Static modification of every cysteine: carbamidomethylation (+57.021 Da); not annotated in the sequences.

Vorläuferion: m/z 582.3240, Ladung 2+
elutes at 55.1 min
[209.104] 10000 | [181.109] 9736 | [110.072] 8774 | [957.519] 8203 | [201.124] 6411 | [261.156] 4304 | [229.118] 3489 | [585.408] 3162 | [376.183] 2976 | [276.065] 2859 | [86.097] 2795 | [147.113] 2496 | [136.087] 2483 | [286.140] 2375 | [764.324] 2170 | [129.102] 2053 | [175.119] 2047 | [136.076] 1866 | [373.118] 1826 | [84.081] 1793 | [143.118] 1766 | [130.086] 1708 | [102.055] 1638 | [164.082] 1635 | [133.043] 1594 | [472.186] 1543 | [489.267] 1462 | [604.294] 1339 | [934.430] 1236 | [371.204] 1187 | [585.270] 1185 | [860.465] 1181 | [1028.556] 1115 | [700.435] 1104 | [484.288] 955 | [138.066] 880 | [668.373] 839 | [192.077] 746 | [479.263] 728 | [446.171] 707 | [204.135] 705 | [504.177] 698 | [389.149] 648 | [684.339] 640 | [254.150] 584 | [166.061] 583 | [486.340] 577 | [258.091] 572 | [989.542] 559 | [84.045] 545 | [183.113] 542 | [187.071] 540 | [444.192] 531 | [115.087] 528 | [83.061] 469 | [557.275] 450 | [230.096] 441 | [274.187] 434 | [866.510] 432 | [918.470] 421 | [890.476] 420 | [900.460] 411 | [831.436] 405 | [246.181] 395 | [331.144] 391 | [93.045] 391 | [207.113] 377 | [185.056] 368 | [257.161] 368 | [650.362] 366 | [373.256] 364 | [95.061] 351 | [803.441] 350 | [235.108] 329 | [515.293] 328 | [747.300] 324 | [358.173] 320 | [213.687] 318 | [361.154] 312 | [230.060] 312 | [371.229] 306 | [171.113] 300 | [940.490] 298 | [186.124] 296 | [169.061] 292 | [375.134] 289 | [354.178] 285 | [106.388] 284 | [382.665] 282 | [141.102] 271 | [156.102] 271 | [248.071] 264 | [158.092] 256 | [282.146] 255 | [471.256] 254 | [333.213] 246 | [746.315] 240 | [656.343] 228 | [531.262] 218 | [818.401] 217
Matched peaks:
mz,ion
84.08,immonium K-NH3
86.10,immonium L/I
129.10,y1-H2O
130.09,y1-NH3
136.08,immonium Y
147.11,y1
246.18,y2
333.21,y3
354.18,b3-NH3
371.20,b3
484.29,b4
650.36,b6-H2O
668.37,b6
803.44,a7
831.44,b7
890.48,a8
900.46,b8-H2O
918.47,b8
Plausible peptides:
1) RVDIPSYSVK (high, 85%)
2) something else (very low, 15%)
Calculated monoisotopic mass: 1162.6346 Da
Cleavages seen: 6 of 9
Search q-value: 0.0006
Protein match: Small ribosomal subunit protein uS4 (rpsD, P66562)
Location: 125-134
Neutral mass: 1162.633 Da
Residues whose order the peaks leave open: R1-D3, P5-S6

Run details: The sample was prepared from Staphylococcus aureus. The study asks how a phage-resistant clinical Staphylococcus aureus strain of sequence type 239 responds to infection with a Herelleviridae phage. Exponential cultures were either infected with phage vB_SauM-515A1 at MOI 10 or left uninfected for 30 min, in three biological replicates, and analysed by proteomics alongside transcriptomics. Conditions of this sample: strain: SA191REV (sequence type 239); material: cells; medium: LB. Cleavage enzyme: trypsin. Instrument: Q Exactive HF.